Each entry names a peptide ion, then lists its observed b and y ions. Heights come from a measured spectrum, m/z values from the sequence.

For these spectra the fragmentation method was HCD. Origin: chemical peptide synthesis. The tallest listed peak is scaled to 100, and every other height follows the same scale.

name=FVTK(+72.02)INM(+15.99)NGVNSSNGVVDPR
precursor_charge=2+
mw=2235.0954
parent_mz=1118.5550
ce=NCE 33
175.119, 26 y1
247.144, 4 b2
272.172, 100 y2
486.267, 3 y4
548.308, 3 b4
1044.507, 7 y10
1200.597, 4 y12

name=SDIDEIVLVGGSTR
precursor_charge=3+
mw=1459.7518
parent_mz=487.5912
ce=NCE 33
175.119, 10 y1
203.066, 5 b2
276.167, 2 y2
288.659, 2 y6++
316.150, 5 b3
363.199, 2 y3
420.220, 16 y4
431.177, 6 b4
477.242, 100 y5
560.220, 18 b5
576.310, 42 y6
673.304, 13 b6
689.394, 23 y7
772.372, 7 b7
788.462, 6 y8
885.456, 1 b8
901.547, 1 y9
1145.616, 1 y11

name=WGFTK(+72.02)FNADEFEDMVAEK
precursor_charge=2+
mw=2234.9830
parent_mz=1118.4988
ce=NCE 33
147.113, 54 y1
244.108, 96 b2
276.155, 26 y2
347.193, 100 y3
391.176, 43 b3
446.261, 44 y4
492.224, 21 b4
577.301, 56 y5
692.328, 56 y6
692.340, 56 b5
821.371, 37 y7
839.409, 10 b6
953.452, 7 b7
968.439, 40 y8
1097.482, 24 y9
1139.516, 16 b9
1212.509, 41 y10
1283.546, 47 y11
1397.589, 65 y12
1544.657, 73 y13
1544.669, 73 b12
1744.773, 14 y14